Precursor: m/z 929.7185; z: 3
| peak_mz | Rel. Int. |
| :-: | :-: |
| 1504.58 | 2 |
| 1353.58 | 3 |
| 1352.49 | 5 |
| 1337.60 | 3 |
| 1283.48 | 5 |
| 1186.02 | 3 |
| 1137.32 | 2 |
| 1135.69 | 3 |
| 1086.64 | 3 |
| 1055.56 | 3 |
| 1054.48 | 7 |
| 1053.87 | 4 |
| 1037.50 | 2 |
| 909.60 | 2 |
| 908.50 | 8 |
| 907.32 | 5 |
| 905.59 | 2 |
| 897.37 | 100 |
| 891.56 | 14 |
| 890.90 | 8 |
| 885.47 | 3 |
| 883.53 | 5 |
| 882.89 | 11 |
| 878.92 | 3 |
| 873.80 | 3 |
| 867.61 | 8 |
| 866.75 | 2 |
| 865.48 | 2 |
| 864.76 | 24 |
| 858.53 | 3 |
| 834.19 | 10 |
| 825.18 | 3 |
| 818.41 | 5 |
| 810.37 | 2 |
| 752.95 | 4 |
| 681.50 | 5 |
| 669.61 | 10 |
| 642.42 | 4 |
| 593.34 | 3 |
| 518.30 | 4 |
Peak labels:
| m/z | ion |
|---|---|
| 518.30 | y5 |
| 681.50 | y6 +Y |
| 1054.48 | y9 +EPF |
| 1337.60 | y12 +PGE |
| 669.61 | y12^2+ |
| 1504.58 | y13 +S(ph) |
| 752.95 | y13^2+ |
| 1283.48 | b10 |
| 642.42 | b10^2+ |
| 1135.69 | b18^2+ |
| 1186.02 | b19^2+ +T |
| 834.19 | y21-H2O^3+ |
| 593.34 | b10-H3PO4^2+ |
| 1352.49 | b11-H3PO4 |
| 818.41 | b14-H3PO4^2+ |
| 882.89 | b15-H3PO4^2+ |
| 1086.64 | b18-H3PO4^2+ |
| 1137.32 | b19-H3PO4^2+ |
| 891.56 | y16-H3PO4^2+ or b7-NH3 |
| 897.37 | p-H3PO4^3+ |
| 1055.56 | y9 13C |
| 1353.58 | b11-H3PO4 13C |
Putative peptide: RLKS(ph)VEDEMDS(ph)PGEEPFYTGQGR
Probability: 0.90
Molecular formula: C111H173N31O47P2S; Mass error: +1.5 ppm; Backbone bonds with an ion: 6 of 22; Source protein: Nuclear factor 1 A-type (Nfia, Q02780); Position in protein: 300-322; Observed mass: 2786.134 Da; Stretches of unproven order: R1-D10, P12-E14, E15-F17, G20-R23

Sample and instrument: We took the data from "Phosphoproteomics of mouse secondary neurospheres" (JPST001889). Sample: Mus musculus. Proteins extracted from secondary neurospheres, digested, phosphopeptides enriched by HAMMOC (hydroxy acid-modified metal oxide chromatography), label-free nanoLC-MS/MS on LTQ Orbitrap, Mascot search, phosphopeptide peak areas clustered. Conditions of this sample: material: secondary neurospheres (neural stem cells). Digestion of the proteins employed trypsin. The data come from LTQ Orbitrap. Fragment m/z values are accurate only to about 0.5.